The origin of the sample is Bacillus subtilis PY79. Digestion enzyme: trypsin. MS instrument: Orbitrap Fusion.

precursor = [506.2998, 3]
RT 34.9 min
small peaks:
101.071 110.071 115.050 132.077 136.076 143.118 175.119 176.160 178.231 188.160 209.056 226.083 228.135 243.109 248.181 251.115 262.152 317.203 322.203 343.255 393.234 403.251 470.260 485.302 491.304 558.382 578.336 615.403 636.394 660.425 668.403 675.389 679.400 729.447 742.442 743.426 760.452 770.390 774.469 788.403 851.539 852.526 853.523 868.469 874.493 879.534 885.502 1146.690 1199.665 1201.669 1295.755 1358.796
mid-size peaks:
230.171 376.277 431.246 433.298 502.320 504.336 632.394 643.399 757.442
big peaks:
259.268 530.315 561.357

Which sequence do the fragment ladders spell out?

The neutral mass calculated from the precursor m/z 506.2998 and charge 3+ is 1515.878 Da.

The y series goes from the C-terminus, and its starting value is water plus a proton (19.018):
y1 376.277: +357.259 = K(+229.16)
y2 433.298: +57.021 = G
y3 504.336: +71.038 = A
y4 561.357: +57.021 = G
y5 632.394: +71.037 = A
y6 760.452: +128.058 = Q
y7 874.493: +114.041 = N
The whole peptide (MH+) lies 642.39 above the last y ion, matching residues not identified by this step

Reading the b ions from the N-terminus, with a proton (1.007) as the start:
b1 317.203: +316.196 = S with the terminal +229.16
b2 431.246: +114.043 = N
b3 530.315: +99.069 = V
b4 643.399: +113.084 = L/I
b5 757.442: +114.043 = N
b6 885.502: +128.060 = Q

The sequence assigned to this spectrum is [TMT6plex]-SNVINQAGAGK[TMT6plex], and its computed mass is 1515.877 Da. Caveat: nothing in these steps tells L from I.

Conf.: 99%
Fragment matches:
m/z 376.277: y1
m/z 433.298: y2
m/z 504.336: y3
m/z 561.357: y4
m/z 632.394: y5
m/z 760.452: y6
m/z 874.493: y7
m/z 317.203: b1
m/z 431.246: b2
m/z 530.315: b3
m/z 643.399: b4
m/z 757.442: b5
m/z 885.502: b6
m/z 743.426: y6-NH3
m/z 868.469: b6-NH3
m/z 403.251: a2
m/z 502.320: a3
m/z 615.403: a4
m/z 729.447: a5
m/z 228.135: IN internal
m/z 243.109: NQ internal
m/z 101.071: imm Q
m/z 230.171: cleaved tag